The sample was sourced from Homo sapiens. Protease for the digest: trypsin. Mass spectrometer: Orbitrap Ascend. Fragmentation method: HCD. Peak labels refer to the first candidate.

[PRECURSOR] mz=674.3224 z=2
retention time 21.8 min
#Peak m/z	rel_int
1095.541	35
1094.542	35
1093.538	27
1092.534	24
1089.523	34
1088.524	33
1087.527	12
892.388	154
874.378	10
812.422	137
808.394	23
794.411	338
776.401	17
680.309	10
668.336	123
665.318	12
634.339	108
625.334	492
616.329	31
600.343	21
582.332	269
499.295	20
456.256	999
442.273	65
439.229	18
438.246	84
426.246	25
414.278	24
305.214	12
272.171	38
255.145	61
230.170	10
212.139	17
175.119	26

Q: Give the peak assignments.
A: 175.119 [y1]; 272.171 [y2]; 456.256 [y4]; 668.336 [y6]; 442.273 [b1]; 499.295 [b2]; 680.309 [b3]; 892.388 [b5]; 255.145 [y2-NH3]; 438.246 [y4-H2O]; 439.229 [y4-NH3]; 808.394 [y8-H3PO4]; 582.332 [b3-H3PO4]; 794.411 [b5-H3PO4]; 874.378 [b5-H2O]; 414.278 [a1]; 625.334 [precursor-H3PO4++]; 665.318 [precursor-H2O++]; 305.214 [intact tag]

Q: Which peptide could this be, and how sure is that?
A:
1. [TMTpro]-HGT[Phospho]PDPSPR [99%]